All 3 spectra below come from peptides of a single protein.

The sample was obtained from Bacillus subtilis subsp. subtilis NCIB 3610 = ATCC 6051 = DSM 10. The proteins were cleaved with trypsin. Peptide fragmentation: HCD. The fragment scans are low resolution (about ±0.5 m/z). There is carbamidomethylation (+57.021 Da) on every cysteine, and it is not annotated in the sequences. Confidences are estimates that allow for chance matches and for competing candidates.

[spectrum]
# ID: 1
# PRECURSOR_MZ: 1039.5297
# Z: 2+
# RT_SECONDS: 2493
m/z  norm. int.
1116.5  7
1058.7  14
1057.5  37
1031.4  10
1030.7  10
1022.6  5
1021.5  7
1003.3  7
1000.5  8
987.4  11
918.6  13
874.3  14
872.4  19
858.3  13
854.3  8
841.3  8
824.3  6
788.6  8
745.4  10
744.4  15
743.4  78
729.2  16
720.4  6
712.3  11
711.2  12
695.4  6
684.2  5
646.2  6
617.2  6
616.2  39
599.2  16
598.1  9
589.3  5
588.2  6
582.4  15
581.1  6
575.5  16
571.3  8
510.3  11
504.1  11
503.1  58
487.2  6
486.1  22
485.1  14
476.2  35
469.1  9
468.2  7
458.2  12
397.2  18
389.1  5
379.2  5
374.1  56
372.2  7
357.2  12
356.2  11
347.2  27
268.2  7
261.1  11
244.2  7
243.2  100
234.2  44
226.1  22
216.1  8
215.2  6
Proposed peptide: NQMELLEYGKEPAVEISK
Estimated probability: 99%
Alternative assignments: none close
Interpreted peaks: 215.2 is a2, 216.1 is y2-H2O, 226.1 is b2-NH3, 234.2 is y2, 243.2 is b2, 347.2 is y3, 357.2 is b3-NH3, 374.1 is b3, 458.2 is y4-H2O, 476.2 is y4, 485.1 is b4-H2O, 486.1 is b4-NH3, 487.2 is b4-NH3 isotope, 503.1 is b4, 504.1 is b4 isotope, 588.2 is a5, 598.1 is b5-H2O, 599.2 is b5-NH3, 616.2 is b5, 617.2 is b5 isotope, 646.2 is y6, 711.2 is b6-H2O, 729.2 is b6, 743.4 is y7, 744.4 is y7 isotope, 788.6 is y14^2, 841.3 is b7-NH3, 858.3 is b7, 872.4 is y8, 918.6 is y16^2, 1000.5 is y9, 1003.3 is b8-H2O, 1021.5 is b8, 1022.6 is b8 isotope, 1030.7 is precursor-H2O^2, 1057.5 is y10, 1058.7 is y10 isotope

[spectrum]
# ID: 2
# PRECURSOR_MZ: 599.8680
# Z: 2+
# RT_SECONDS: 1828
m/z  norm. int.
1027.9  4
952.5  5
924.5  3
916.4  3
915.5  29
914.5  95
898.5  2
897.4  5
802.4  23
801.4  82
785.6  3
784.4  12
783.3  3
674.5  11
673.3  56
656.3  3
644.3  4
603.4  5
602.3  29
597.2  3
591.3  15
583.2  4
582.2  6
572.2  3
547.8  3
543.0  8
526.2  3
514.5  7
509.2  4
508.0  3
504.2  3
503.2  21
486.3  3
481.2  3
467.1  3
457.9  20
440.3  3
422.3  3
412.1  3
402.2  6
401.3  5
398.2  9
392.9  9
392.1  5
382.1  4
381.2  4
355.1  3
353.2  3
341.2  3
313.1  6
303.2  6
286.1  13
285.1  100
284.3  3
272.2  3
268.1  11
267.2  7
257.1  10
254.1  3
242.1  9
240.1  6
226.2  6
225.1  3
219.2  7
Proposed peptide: NGIIQAVTVKR
Estimated probability: 99%
Alternative assignments: none close
Interpreted peaks: 257.1 is a3, 267.2 is b3-H2O, 268.1 is b3-NH3, 285.1 is b3, 303.2 is y2, 381.2 is b4-NH3, 398.2 is b4, 402.2 is y3, 457.9 is y8^2, 486.3 is y4-NH3, 503.2 is y4, 504.2 is y4 isotope, 509.2 is b5-NH3, 526.2 is b5, 602.3 is y5, 603.4 is y5 isotope, 656.3 is y6-NH3, 673.3 is y6, 674.5 is y6 isotope, 783.3 is y7-H2O, 784.4 is y7-NH3, 785.6 is y7-NH3 isotope, 801.4 is y7, 802.4 is y7 isotope, 914.5 is y8, 915.5 is y8 isotope

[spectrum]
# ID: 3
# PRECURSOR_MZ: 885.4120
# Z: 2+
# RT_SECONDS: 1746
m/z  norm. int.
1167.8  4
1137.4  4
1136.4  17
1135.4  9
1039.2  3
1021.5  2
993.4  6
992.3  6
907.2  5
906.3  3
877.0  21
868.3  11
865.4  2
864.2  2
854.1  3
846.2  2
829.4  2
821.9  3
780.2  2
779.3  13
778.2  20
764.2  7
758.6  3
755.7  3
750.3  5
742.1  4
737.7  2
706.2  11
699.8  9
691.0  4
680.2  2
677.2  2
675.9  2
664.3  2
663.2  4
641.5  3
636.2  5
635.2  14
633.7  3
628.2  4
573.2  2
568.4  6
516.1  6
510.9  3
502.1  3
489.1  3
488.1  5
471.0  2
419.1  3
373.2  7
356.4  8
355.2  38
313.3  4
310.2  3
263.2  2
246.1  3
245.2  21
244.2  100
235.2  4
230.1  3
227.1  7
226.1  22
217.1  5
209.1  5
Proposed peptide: IMDRFDKNDFDEPK
Estimated probability: 99%
Alternative assignments: none close
Interpreted peaks: 217.1 is a2, 226.1 is y2-H2O, 244.2 is y2, 355.2 is y3-H2O, 356.4 is y3-H2O isotope, 373.2 is y3, 516.1 is b4, 635.2 is y5, 636.2 is y5 isotope, 663.2 is b5, 699.8 is b11^2, 706.2 is y11^2, 778.2 is b6, 864.2 is y7, 906.3 is b7, 1135.4 is b9

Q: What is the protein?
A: Uncharacterized protein YceH (yceH, O34833).

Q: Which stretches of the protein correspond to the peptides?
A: NQMELLEYGKEPAVEISK (46-63), IMDRFDKNDFDEPK (90-103), NGIIQAVTVKR (260-270).

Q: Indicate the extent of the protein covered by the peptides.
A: The covered part amounts to 43 of 363 residues (12%).